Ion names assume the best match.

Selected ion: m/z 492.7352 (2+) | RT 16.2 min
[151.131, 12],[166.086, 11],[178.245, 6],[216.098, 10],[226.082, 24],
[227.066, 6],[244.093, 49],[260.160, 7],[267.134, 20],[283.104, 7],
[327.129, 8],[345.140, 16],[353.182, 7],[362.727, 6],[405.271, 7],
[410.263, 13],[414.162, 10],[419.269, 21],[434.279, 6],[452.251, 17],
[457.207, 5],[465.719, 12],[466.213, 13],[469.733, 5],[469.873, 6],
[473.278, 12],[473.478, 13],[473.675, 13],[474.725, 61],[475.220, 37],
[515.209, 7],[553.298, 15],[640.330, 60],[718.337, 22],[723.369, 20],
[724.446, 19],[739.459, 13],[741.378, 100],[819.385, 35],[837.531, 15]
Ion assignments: 166.086 -> y1, 216.098 -> a2, 226.082 -> b2-H2O, 227.066 -> b2-NH3, 244.093 -> b2, 267.134 -> y2, 327.129 -> b3-H2O, 345.140 -> b3, 414.162 -> b4-H2O, 452.251 -> y4, 515.209 -> b5-H2O, 553.298 -> y5, 640.330 -> y6, 718.337 -> b7, 723.369 -> y7-H2O, 741.378 -> y7, 819.385 -> b8
Match: NETSTGKTF
Estimated confidence: 0.99
Alternatives: none close
Elemental formula: C41H65N11O17
Calculated mass: 983.4560 Da
Precursor mass error: -0.1 ppm
Bond coverage: 6 of 8
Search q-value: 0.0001
Protein: Ubiquitin carboxyl-terminal hydrolase 24 (USP24, Q9UPU5)
Protein positions: 2548-2556
Protein's organism: Homo sapiens
Order taken from the database: N1-E2, G6-K7

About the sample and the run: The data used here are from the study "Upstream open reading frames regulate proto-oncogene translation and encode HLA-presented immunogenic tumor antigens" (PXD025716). The sample comes from Homo sapiens. HLA class I immunoaffinity purification with pan-HLA antibody W6/32 from CD34-enriched progenitor cells; peptides separated on 25 cm PepMap nano-LC column, 90 min gradient, Orbitrap Fusion Lumos, data-dependent top-speed CID, m/z 400–650. No enzymatic digestion preceded the measurement of these peptides. Which fragmentation method? CID.